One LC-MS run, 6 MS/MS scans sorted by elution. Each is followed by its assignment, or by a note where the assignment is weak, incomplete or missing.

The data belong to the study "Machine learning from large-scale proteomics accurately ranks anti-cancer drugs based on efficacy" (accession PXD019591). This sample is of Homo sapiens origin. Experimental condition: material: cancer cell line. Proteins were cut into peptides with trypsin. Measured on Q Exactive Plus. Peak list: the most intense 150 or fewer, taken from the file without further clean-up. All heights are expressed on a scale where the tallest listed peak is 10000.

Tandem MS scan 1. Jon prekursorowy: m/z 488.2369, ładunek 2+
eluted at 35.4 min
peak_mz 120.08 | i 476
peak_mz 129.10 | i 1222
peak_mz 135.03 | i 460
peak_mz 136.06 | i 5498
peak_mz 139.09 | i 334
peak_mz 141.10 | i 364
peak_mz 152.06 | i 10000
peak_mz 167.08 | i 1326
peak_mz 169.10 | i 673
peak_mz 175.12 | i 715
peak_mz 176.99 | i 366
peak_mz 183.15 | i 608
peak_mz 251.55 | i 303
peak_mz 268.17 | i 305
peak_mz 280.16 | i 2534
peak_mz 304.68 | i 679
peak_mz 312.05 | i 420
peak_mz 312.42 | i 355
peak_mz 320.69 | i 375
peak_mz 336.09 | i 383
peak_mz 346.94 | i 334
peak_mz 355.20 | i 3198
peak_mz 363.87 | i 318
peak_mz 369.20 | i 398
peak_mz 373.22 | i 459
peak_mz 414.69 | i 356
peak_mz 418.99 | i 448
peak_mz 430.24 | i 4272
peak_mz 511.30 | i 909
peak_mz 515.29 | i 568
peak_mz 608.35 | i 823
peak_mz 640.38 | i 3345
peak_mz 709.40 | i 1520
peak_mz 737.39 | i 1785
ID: APS[+79.9663]PLGPTR 0.99
Assignments:
* 175.12 = y1
* 373.22 = y3
* 430.24 = y4
* 640.38 = y6
* 320.69 = y6(2+)
* 169.10 = b2
* 336.09 = b3
* 355.20 = y3-18
* 709.40 = y7-98
* 141.10 = a2
* 268.17 = internal PLG

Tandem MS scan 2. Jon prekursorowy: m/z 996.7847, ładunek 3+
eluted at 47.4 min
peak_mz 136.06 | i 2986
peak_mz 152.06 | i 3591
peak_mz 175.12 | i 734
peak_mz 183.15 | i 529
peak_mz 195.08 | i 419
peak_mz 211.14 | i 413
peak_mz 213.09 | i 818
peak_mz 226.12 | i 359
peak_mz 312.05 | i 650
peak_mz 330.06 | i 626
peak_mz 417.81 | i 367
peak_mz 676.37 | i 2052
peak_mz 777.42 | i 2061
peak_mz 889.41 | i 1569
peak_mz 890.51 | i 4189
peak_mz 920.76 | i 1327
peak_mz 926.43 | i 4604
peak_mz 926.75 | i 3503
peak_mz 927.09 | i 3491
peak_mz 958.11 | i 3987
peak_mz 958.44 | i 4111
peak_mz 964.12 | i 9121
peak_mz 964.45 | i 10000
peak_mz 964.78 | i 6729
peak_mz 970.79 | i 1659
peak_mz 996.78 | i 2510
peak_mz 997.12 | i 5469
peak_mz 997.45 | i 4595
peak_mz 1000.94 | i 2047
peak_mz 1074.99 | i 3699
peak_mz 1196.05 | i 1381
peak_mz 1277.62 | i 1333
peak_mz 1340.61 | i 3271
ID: LPDSSNKIEEDRC[+57.0215]S[+79.9663]NSADITGPSFIR 0.60; or LPDSSNKIEEDRC[+57.0215]SNS[+79.9663]ADITGPSFIR 0.30
These differ only in where the modification sits.
Assignments (top candidate):
* 175.12 = y1
* 676.37 = y6
* 777.42 = y7
* 890.51 = y8
* 1277.62 = y12
* 211.14 = b2
* 889.41 = y16-98(2+)
* 1074.99 = y19-98(2+)
* 1196.05 = y21-98(2+)
* 1340.61 = y24-98(2+)
* 1000.94 = b18-98(2+)
* 183.15 = a2
* 964.12 = prec-98(3+)
* 996.78 = prec(3+)
* 213.09 = internal PD
* 964.45 = prec-98(3+) M+1
* 964.78 = prec-98(3+) M+2
* 997.12 = prec(3+) M+1
* 997.45 = prec(3+) M+2

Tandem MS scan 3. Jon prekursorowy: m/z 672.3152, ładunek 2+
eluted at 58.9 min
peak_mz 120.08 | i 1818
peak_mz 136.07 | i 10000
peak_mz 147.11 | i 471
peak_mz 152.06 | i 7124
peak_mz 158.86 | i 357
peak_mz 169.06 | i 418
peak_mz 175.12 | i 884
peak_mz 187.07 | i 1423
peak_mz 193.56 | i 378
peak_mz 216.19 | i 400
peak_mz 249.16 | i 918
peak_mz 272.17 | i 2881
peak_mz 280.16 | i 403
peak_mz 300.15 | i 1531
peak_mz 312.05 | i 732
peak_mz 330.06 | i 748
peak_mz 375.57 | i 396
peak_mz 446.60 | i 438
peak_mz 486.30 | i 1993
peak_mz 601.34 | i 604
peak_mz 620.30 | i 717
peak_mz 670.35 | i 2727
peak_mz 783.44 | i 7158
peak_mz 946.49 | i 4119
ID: EGLYLS[+79.9663]DTLPR 0.99
Assignments:
* 175.12 = y1
* 272.17 = y2
* 486.30 = y4
* 601.34 = y5
* 187.07 = b2
* 300.15 = b3
* 670.35 = y6-98
* 783.44 = y7-98
* 946.49 = y8-98
* 169.06 = b2-18

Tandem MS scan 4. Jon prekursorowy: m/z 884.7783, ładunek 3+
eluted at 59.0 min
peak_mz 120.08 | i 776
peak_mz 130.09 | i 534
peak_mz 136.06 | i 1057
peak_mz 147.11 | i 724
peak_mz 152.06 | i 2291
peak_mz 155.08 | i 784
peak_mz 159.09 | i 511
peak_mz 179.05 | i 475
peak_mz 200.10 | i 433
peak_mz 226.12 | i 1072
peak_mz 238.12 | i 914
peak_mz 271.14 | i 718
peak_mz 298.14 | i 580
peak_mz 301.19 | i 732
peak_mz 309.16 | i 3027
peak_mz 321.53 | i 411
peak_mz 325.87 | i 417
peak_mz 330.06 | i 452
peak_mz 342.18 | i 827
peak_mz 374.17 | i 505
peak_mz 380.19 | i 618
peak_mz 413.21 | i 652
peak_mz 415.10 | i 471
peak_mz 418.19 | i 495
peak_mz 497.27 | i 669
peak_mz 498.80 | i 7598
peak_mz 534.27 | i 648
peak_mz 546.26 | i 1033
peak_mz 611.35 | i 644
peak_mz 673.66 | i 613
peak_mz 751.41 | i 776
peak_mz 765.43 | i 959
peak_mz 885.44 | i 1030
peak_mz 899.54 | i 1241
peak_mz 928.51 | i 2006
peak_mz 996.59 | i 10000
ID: GAAAAATGQPGTAPAGT[+79.9663]PGAPPLAGMAIVK 0.85; or none of these 0.15
Assignments:
* 147.11 = y1
* 899.54 = y9
* 996.59 = y10
* 498.80 = y10(2+)
* 611.35 = y13(2+)
* 200.10 = b3
* 271.14 = b4
* 342.18 = b5
* 413.21 = b6
* 130.09 = y1-17
* 765.43 = y17-98(2+)
* 928.51 = y21-98(2+)
* 155.08 = internal PG
* 226.12 = internal QP

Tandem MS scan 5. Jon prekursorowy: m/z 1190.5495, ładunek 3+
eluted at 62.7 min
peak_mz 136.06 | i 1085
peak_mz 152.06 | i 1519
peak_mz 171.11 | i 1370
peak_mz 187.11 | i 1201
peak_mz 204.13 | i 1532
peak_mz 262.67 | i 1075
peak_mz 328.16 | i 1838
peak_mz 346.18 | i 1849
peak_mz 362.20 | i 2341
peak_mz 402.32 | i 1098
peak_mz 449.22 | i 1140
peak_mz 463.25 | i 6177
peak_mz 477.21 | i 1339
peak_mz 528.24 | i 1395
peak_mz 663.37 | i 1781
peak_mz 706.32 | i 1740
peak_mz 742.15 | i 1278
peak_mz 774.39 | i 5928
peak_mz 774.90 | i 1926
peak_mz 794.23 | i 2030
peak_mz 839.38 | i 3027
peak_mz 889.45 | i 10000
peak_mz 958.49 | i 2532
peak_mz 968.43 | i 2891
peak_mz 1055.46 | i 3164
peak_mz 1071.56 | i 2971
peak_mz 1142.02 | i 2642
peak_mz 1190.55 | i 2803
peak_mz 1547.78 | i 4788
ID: GISEDSHLESLQDVGQSAAPTFMIS[+79.9663]PETVTGTGK 0.90
Assignments:
* 204.13 = y2
* 362.20 = y4
* 463.25 = y5
* 663.37 = y7
* 889.45 = y9
* 171.11 = b2
* 839.38 = b8
* 968.43 = b9
* 1055.46 = b10
* 528.24 = b10(2+)
* 706.32 = b13(2+)
* 187.11 = y2-17
* 774.39 = y8-18
* 958.49 = y10-98
* 1071.56 = y11-98
* 1547.78 = y15-98
* 1190.55 = prec(3+)
* 328.16 = internal PTF-18
* 346.18 = internal PTF
* 477.21 = internal PTFM

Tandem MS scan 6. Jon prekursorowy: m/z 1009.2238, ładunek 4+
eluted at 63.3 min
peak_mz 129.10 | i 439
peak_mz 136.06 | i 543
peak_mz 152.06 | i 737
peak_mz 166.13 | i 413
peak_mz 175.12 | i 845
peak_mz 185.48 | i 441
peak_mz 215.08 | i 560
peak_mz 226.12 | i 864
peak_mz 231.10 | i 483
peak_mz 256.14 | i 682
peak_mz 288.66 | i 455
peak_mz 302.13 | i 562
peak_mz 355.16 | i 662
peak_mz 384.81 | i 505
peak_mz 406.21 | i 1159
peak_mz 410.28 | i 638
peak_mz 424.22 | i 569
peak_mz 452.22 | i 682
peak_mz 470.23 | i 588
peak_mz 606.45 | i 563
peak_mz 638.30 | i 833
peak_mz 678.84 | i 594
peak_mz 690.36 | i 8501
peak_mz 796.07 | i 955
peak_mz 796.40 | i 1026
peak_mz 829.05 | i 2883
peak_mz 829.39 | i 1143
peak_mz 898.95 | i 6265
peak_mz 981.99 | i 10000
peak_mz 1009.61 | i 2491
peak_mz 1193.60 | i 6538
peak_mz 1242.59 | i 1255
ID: TEAPAPASSTPQEPWPGPTAPS[+79.9663]PTSRPPWAVDPAFAER 0.60; or none of these 0.40
Assignments:
* 175.12 = y1
* 690.36 = y6
* 898.95 = y16(2+)
* 1242.59 = y23(2+)
* 231.10 = b2
* 302.13 = b3
* 470.23 = b5
* 981.99 = y18-98(2+)
* 1193.60 = y23-98(2+)
* 452.22 = b5-18
* 226.12 = internal PQ
* 355.16 = internal PQE
* 424.22 = internal PAPAS